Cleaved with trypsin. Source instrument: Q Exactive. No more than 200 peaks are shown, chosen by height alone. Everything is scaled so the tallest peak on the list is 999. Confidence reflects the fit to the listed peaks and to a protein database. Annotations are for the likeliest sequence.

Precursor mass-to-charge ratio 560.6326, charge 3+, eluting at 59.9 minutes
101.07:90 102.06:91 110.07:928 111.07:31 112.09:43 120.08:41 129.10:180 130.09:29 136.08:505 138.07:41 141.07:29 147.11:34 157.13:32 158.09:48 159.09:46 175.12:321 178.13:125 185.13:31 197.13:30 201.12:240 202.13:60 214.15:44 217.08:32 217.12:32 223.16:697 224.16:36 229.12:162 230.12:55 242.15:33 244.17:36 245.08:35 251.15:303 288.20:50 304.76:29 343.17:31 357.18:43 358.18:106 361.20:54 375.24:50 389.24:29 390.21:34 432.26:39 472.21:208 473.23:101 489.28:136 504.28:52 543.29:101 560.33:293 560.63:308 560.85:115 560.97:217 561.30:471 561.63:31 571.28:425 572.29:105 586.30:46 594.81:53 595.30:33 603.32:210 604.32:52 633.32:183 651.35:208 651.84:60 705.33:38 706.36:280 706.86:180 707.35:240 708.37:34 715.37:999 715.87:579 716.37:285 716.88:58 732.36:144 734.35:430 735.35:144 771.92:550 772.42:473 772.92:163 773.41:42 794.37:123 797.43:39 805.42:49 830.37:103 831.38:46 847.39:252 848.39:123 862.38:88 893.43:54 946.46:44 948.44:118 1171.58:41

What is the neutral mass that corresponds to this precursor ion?
First m/z − 1.00728, then × 3: 1678.876 Da.

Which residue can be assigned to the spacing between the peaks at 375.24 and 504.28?
Peak-to-peak difference 129.04; matches glutamate (E), residue mass 129.04.

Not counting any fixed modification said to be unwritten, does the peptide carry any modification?
No, none to report.

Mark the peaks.
175.12 -> y1 +R, 375.24 -> y3 +LS, 504.28 -> y4 +E, 633.32 -> y5 +E, 862.38 -> y7 +ND, 594.81 -> y10^2 +AVR, 651.35 -> y11^2 +L, 715.37 -> y12^2 +Q, 771.92 -> y13^2 +I, 251.15 -> b2 +HI, 158.09 -> y1-NH3, 1171.58 -> y10-NH3, 361.20 -> b3-H2O, 223.16 -> a2, 560.63 -> precursor^3, 157.13 -> LA-CO internal, 185.13 -> LA internal, 201.12 -> LS internal, 214.15 -> IQ-CO internal, 217.08 -> DE-CO internal, 242.15 -> IQ internal, 245.08 -> DE internal, 101.07 -> Q immonium, 102.06 -> E immonium, 110.07 -> H immonium, 112.09 -> R-NH3 immonium, 111.07 -> H immonium iso1, 202.13 -> LS internal iso1, 224.16 -> a2 iso1, 560.97 -> precursor^3 iso1, 651.84 -> y11^2 iso1, 715.87 -> y12^2 iso1, 716.37 -> y12^2 iso2, 716.88 -> y12^2 iso3, 772.42 -> y13^2 iso1, 772.92 -> y13^2 iso2

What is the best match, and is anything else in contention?
HIQLAVRNDEELSR
Assignment confidence: 0.99
Not ruled out: none in contention

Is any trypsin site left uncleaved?
1, C-terminal to R7.